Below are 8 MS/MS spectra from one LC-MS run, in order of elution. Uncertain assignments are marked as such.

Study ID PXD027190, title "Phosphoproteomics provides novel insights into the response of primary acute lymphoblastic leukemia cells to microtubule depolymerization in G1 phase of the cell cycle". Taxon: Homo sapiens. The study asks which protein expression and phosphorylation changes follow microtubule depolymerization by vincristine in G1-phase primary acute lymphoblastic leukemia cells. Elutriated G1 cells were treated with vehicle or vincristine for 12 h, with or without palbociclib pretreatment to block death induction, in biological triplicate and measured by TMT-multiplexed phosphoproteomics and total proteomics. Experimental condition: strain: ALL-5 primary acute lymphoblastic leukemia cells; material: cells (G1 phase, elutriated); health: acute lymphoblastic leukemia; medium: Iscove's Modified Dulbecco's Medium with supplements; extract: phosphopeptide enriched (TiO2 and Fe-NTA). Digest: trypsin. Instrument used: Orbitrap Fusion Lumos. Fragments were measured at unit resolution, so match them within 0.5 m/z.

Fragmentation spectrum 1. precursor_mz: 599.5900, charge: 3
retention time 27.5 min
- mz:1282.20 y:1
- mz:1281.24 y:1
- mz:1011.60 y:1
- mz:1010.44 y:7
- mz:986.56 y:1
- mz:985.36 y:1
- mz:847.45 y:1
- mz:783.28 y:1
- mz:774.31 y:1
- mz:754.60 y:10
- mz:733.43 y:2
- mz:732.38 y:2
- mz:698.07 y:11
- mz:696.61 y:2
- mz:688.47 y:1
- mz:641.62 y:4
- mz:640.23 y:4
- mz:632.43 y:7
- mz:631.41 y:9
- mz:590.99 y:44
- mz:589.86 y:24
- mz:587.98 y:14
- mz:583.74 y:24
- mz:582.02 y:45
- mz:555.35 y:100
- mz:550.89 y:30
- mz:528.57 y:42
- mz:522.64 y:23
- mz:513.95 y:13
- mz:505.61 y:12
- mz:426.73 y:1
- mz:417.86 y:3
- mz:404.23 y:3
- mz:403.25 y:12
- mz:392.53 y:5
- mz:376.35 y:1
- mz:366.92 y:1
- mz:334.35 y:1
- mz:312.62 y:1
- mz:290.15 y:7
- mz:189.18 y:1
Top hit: (tmt)-TTS(ph)PSS(ph)DTDLLDR
Assignment confidence: moderate
Next best: (tmt)-TTS(ph)PS(ph)SDTDLLDR (very weak); (tmt)-TT(ph)SPSS(ph)DTDLLDR (very weak); (tmt)-TTSPS(ph)S(ph)DTDLLDR (very weak)
Source protein: PHD finger protein 12 (PHF12, Q96QT6) | Organism: Homo sapiens
Peak identities for the leading candidate: y2 290.15; b5++ 392.53; y3 403.25; y10-H3PO4++ or y9++ 550.89; b8++ 583.74; y10-H2O++ 590.99; y5 631.41; b9++ 641.62; b10++ 698.07; y6 732.38; b11++ 754.60; y7 847.45

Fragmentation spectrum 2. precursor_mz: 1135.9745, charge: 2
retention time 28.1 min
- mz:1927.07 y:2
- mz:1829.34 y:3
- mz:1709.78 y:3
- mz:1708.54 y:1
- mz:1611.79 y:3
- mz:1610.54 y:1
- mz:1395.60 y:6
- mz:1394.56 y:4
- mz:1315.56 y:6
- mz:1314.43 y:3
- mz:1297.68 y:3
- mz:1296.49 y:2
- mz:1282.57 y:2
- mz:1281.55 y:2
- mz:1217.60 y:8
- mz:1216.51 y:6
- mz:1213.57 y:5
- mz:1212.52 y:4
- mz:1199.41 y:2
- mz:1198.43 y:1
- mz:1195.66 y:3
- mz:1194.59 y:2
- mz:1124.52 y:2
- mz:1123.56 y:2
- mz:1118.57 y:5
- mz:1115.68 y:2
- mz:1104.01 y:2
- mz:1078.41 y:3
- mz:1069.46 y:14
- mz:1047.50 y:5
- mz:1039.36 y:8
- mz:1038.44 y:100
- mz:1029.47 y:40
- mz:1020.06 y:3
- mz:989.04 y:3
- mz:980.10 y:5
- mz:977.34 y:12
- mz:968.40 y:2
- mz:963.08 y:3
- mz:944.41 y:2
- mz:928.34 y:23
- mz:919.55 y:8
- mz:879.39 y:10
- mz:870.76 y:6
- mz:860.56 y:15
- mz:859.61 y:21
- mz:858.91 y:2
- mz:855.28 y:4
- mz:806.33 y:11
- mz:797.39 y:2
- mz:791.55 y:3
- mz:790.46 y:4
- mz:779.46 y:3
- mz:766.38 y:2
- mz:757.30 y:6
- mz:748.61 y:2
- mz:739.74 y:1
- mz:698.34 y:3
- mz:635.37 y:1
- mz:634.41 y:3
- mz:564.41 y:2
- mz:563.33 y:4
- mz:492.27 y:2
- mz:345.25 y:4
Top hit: (tmt)-DFAARS(ph)PSAS(ph)ITDEDSNV
Assignment confidence: moderate
Next best: (tmt)-DFAARS(ph)PS(ph)ASITDEDSNV (very weak)
Source protein: Liprin-beta-1 (PPFIBP1, Q86W92) | Organism: Homo sapiens
Peak identities for the leading candidate: b1 345.25; b2 492.27; b4 634.41; y7 779.46; b5 790.46; b13-H3PO4++ or y15-H3PO4++ 806.33; b6-H3PO4 859.61; b6-H3PO4 isotope 860.56; b14-H3PO4++ 870.76; b14++ 919.55; b15-H3PO4++ 928.34; b15++ 977.34; b8-H2O 1123.56; b8-NH3 1124.52; b9-H2O 1194.59; b9-NH3 1195.66; b9 1212.52; y12-H3PO4 1216.51; y11 1217.60; b10-H3PO4 1281.55; y12-H2O 1296.49; y12-NH3 1297.68; y12 1314.43; b11-H3PO4 1394.56

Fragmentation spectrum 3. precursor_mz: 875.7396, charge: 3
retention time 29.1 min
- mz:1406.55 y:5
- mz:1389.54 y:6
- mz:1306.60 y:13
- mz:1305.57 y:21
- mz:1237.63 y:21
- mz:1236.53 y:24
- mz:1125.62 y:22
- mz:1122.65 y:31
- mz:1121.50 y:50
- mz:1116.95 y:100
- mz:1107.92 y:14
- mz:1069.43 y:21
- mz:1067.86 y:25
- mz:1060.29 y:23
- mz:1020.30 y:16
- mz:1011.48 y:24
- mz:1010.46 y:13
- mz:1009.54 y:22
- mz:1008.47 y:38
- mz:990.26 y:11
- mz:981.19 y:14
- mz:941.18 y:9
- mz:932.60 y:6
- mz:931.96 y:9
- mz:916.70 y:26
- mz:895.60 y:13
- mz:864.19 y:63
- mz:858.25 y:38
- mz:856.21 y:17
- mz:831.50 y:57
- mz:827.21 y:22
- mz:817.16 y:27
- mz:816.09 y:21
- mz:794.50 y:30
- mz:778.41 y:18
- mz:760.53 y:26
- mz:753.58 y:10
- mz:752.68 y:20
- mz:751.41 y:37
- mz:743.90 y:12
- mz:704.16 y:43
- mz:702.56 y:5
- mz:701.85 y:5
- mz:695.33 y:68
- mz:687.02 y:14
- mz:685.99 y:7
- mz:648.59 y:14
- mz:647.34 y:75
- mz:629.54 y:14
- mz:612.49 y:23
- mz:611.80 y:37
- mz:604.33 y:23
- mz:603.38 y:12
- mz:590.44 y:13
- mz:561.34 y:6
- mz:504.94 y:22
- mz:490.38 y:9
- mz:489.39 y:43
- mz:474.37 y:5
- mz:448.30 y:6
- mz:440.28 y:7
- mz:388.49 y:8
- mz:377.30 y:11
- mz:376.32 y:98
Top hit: (tmt)-SASEFQELDS(ph)PDDTM(ox)GTIK(tmt)
Assignment confidence: very strong
Elemental formula: C102[13C]8H176N23[15N]2O44PS | Theoretical neutral mass: 2624.1970 Da | Source protein: Mitogen-activated protein kinase kinase kinase kinase 2 (MAP4K2, Q12851) | Organism: Homo sapiens
Peak identities: y1 376.32; y1 isotope 377.30; b6++ 440.28; y6++ 448.30; y2 489.39; y2 isotope 490.38; b7++ 504.94; b8++ 561.34; y3 590.44; b4 604.33; y9++ 611.80; y4 647.34; y10++ 695.33; b11-H3PO4++ 701.85; b10++ 702.56; y11-H2O++ 743.90; b5 751.41; y12-H3PO4++ 760.53; y5 794.50; b13-H3PO4++ 817.16; y6 895.60; b14++ 916.70; b15-H3PO4++ 941.18; b15++ 990.26; b7 1008.47; b7 isotope 1009.54; y15++ 1011.48; b17-H3PO4++ 1020.30; b8 1121.50; b8 isotope 1122.65; y8 1125.62; b9 1236.53; b9 isotope 1237.63; b10-H3PO4 1305.57; b10-H3PO4 isotope 1306.60; y10 1389.54; y11-H3PO4 1406.55

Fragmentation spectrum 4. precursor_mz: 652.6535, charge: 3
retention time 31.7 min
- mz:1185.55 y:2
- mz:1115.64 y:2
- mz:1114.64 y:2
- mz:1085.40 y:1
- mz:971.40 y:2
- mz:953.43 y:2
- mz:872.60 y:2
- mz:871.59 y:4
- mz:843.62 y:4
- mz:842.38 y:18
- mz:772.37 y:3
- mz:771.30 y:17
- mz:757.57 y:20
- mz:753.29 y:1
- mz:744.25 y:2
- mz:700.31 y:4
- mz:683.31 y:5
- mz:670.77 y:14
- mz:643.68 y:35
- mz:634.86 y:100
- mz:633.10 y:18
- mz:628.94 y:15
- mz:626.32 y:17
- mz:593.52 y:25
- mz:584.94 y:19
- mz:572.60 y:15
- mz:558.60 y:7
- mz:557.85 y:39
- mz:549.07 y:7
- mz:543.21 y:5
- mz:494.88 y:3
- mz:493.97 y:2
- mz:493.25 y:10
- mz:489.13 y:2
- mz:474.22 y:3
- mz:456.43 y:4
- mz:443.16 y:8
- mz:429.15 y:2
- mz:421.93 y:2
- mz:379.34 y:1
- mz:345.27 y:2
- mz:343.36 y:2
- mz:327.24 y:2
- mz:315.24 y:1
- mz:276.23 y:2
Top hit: (tmt)-LIGLMNNEAAQES(ph)TR
Assignment confidence: strong
Next best: (tmt)-LIGLMNNEAAQEST(ph)R (very weak)
Elemental formula: C75[13C]4H136N22[15N]O30PS | Theoretical neutral mass: 1954.9386 Da | Source protein: Serine/threonine-protein kinase VRK2 (VRK2, Q86Y07) | Organism: Homo sapiens
Peak identities for the leading candidate: y2 276.23; y3-H3PO4 345.27; y3 443.16; b2 456.43; y4-H3PO4 474.22; b7++ 493.25; y9++ 543.21; b8-H2O++ 549.07; b8++ 557.85; b9++ 593.52; b10++ 628.94; y5-NH3 683.31; y5 700.31; b5 757.57; y6 771.30; y6 isotope 772.37; y7 842.38; b6 871.59; b6 isotope 872.60; y8 971.40; y9 1085.40; b8 1114.64; b8 isotope 1115.64

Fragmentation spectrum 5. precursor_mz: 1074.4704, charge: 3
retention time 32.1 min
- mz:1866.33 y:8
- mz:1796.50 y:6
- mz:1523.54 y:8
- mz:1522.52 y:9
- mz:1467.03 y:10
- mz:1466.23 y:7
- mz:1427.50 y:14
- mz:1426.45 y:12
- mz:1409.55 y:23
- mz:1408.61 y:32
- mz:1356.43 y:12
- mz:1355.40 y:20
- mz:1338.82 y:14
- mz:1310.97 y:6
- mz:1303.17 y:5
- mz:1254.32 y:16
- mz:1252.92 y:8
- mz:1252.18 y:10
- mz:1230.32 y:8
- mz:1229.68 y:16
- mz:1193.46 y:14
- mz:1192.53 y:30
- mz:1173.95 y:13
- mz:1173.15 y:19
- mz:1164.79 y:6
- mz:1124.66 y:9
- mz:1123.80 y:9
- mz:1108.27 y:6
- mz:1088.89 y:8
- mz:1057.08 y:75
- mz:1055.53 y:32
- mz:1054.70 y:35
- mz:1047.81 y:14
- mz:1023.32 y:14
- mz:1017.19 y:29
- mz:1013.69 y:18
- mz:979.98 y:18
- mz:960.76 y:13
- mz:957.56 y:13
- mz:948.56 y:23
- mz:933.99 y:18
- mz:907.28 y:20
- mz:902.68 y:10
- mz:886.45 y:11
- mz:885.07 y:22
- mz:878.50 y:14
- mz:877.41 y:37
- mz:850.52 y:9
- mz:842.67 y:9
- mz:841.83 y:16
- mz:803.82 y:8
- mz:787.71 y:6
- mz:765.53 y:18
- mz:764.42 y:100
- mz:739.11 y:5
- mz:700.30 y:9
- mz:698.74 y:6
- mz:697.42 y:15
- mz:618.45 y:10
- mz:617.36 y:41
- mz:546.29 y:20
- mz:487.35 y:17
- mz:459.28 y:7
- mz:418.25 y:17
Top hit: (tmt)-QEPLGS(ph)DSEGVNC(cam)LAYDEAIM(ox)AQQDR
Assignment confidence: strong
Next best: (tmt)-QEPLGSDS(ph)EGVNC(cam)LAYDEAIM(ox)AQQDR (very weak)
Elemental formula: C126[13C]4H207N35[15N]O53PS2 | Theoretical neutral mass: 3220.3893 Da | Source protein: Ubiquitin thioesterase OTUB1 (OTUB1, Q96FW1) | Organism: Homo sapiens
Peak identities for the leading candidate: y3 418.25; a2 459.28; b2 487.35; y4 546.29; y5 617.36; y5 isotope 618.45; b4 697.42; y6 764.42; y6 isotope 765.53; y14++ 850.52; y7 877.41; y7 isotope 878.50; b15-H3PO4++ 885.07; y15++ 907.28; b15++ 933.99; y8 948.56; b18-H3PO4++ 1088.89; b19++ 1173.15; y10 1192.53; y10 isotope 1193.46; b20++ 1229.68; b21-H3PO4++ or y22-H2O++ 1254.32; b21++ 1303.17; b22++ 1338.82; b11 1408.61; b11 isotope 1409.55; b24++ 1467.03

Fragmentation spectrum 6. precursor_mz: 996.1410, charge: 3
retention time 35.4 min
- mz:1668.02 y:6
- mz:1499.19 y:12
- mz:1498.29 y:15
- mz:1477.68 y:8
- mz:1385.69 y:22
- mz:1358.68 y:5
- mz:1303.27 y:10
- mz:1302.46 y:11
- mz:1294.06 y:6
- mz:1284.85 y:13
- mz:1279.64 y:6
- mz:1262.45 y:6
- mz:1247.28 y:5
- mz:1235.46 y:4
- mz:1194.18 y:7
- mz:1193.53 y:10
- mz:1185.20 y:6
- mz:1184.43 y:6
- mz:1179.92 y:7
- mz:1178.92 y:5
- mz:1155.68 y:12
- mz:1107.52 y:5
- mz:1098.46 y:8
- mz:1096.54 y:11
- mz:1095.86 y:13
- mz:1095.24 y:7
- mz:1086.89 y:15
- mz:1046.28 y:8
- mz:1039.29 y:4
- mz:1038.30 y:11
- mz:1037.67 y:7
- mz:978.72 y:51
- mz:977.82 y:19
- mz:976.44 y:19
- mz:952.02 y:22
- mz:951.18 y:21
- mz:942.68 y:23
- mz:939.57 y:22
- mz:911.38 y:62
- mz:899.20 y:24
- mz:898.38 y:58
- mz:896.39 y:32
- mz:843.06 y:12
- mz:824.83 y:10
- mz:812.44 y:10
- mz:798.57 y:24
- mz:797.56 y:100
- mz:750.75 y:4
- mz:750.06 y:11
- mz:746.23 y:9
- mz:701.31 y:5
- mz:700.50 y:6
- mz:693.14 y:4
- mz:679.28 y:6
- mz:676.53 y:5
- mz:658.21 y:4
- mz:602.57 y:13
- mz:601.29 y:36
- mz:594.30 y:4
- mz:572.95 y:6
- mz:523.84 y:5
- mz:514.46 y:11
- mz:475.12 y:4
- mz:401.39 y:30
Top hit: (tmt)-TNS(ph)AEVT(ph)PPVLSVM(ox)GEATPVSIEPR
Assignment confidence: moderate
Next best: (tmt)-T(ph)NSAEVT(ph)PPVLSVM(ox)GEATPVSIEPR (very weak)
Source protein: Mitotic deacetylase-associated SANT domain protein (MIDEAS, Q6PJG2) | Organism: Homo sapiens
Peak identities for the leading candidate: y3 401.39; y4 514.46; b3-H2O 594.30; y5 601.29; y6 700.50; b11++ 750.06; y7 797.56; y7 isotope 798.57; b5 812.44; b13++ 843.06; b15-H3PO4++ 896.39; y8 898.38; y8 isotope 899.20; b6 911.38; b18-H2O++ 1086.89; b19-H3PO4++ 1095.24; b18++ 1095.86; y10 1098.46; y11 1155.68; b20++ 1193.53; y24-H3PO4++ 1279.64; b22-H2O++ 1284.85; b10 1385.69

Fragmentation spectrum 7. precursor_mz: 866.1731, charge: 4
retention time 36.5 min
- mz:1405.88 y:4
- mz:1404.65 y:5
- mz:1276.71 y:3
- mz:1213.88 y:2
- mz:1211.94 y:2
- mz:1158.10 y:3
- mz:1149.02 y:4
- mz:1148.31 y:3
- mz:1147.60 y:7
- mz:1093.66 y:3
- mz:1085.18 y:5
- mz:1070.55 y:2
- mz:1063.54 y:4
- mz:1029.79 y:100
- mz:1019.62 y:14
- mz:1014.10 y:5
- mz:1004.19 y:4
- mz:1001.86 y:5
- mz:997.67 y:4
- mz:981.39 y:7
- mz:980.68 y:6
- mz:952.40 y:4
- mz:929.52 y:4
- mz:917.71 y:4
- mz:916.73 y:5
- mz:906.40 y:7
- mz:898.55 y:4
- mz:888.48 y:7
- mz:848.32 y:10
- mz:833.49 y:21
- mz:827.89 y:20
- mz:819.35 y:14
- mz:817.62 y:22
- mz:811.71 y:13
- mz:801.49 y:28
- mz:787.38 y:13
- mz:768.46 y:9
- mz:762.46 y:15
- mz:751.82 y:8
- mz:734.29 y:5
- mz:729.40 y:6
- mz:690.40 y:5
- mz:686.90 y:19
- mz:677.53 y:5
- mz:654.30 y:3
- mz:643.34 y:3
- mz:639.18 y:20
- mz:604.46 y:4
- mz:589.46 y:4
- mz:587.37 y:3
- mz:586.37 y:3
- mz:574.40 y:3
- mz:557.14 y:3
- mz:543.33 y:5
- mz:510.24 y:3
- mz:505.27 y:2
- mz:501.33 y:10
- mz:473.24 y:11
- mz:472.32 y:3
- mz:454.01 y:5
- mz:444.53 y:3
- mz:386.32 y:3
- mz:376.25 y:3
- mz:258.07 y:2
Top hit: (tmt)-AELFESLQEQPGALPVPGPS(ph)RSAPSS(ph)PAPR
Assignment confidence: weak
Next best: (tmt)-AELFESLQEQPGALPVPGPS(ph)RSAPS(ph)SPAPR (very weak); (tmt)-AELFESLQEQPGALPVPGPSRS(ph)APSS(ph)PAPR (very weak); (tmt)-AELFESLQEQPGALPVPGPSRSAPS(ph)S(ph)PAPR (very weak)
Source protein: DENN domain-containing protein 4B (DENND4B, O75064) | Organism: Homo sapiens
Peak identities for the leading candidate: b3 543.33; y20+++ 686.90; b4 690.40; y14++ 762.46; b5-H2O 801.49; y15++ or y16-H3PO4++ 811.71; b5 819.35; b6-H2O 888.48; b6 906.40; y18++ 952.40; b7 1019.62; y20++ 1029.79; y21++ 1093.66; b8 1147.60; y22++ 1158.10; b9 1276.71; b10 1404.65

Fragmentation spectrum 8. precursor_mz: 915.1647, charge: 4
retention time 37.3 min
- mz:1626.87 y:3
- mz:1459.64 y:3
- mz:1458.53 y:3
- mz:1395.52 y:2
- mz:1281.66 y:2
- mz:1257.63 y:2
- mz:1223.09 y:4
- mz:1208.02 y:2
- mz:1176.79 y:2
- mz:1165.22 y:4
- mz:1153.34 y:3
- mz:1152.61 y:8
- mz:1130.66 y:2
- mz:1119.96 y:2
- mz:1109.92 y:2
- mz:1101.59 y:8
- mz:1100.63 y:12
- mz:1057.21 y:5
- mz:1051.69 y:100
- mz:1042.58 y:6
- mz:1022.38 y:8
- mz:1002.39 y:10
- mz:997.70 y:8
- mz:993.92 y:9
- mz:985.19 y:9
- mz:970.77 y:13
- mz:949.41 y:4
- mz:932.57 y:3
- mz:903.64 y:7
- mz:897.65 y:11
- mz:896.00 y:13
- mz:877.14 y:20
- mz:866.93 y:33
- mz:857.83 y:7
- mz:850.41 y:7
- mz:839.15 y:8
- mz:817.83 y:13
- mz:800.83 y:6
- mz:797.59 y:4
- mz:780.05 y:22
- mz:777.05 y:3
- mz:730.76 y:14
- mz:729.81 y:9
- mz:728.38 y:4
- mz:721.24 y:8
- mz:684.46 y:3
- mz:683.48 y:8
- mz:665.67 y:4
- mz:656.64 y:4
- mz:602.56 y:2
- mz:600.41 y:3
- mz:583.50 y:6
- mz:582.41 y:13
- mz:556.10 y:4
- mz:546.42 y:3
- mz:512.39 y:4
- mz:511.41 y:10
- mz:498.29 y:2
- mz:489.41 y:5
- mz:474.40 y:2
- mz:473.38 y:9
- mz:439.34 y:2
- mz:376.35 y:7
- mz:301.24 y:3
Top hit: (tmt)-APLATGEDDDDEVPDLVENFDEAS(ph)K(tmt)NEAN
Assignment confidence: strong
Elemental formula: C145[13C]8H236N35[15N]2O64P | Theoretical neutral mass: 3656.6297 Da | Source protein: Transcription factor BTF3 (BTF3, P20290) | Organism: Homo sapiens
Peak identities: b1 301.24; b3 511.41; b3 isotope 512.39; b4 582.41; b4 isotope 583.50; b5 683.48; b5 isotope 684.46; b12++ 729.81; y12++ 839.15; y14-H3PO4++ 896.00; y15-H2O++ or y15-NH3++ 993.92; y15++ or y16-H3PO4++ 1002.39; y7 1042.58; y17++ 1100.63; y18++ 1165.22; b12 1458.53; y23++ 1459.64